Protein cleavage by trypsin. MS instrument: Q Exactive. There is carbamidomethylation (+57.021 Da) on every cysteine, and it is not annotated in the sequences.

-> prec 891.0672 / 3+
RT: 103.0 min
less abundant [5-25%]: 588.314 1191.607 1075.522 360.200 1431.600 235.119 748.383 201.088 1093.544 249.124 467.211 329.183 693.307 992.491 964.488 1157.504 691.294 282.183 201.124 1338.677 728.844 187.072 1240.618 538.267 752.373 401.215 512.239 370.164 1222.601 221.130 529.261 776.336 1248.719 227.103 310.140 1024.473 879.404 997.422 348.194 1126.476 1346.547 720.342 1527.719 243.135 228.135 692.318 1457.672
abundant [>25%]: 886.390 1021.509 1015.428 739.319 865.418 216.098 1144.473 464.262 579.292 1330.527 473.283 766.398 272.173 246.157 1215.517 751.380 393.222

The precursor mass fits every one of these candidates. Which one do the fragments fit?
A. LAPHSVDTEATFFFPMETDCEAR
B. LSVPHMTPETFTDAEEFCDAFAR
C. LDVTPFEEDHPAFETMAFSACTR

B, that is, LSVPHMTPETFTDAEEFCDAFAR. The b and y ions that match come to 3 for A, 19 for B and 0 for C.

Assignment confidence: 0.99
Annotation: 246.157 [y(2) +AR] | 393.222 [y(3) +F] | 464.262 [y(4) +A] | 579.292 [y(5) +D] | 739.319 [y(6) +C] | 370.164 [y(6)^2+] | 886.390 [y(7) +F] | 1015.428 [y(8) +E] | 1144.473 [y(9) +E] | 1215.517 [y(10) +A] | 1330.527 [y(11) +D] | 1431.600 [y(12) +T] | 201.124 [b(2) +LS] | 766.398 [b(7)] | 992.491 [b(9) +PE] | 1093.544 [b(10) +T] | 1240.618 [b(11) +F] | 728.844 [b(13)^2+ +TD] | 1527.719 [b(14) +A] | 997.422 [y(8)-H2O] | 1126.476 [y(9)-H2O] | 282.183 [b(3)-H2O] | 748.383 [b(7)-H2O] | 1075.522 [b(10)-H2O] | 538.267 [b(10)-H2O^2+] | 1222.601 [b(11)-H2O] | 187.072 [int DA] | 201.088 [int AE] | 221.130 [int TF-CO] | 227.103 [int PE] | 235.119 [int PH] | 249.124 [int TF] | 467.211 [int PHMT] | 691.294 [int PETFTD] | 693.307 [int PHMTPE]
Probably mixed in: TNLEAYIANNDRDSNETDNAFGIGVNYDLGGAR, charge 4, m/z 890.66; its peaks: 216.098 [b(2)] | 329.183 [b(3)] | 360.200 [y(4)] | 473.283 [y(5)] | 529.261 [b(5)] | 588.314 [y(6)] | 751.380 [y(7)] | 865.418 [y(8)] | 964.488 [y(9)] | 1021.509 [y(10)] | 1191.607 [y(12)] | 1338.677 [y(13)]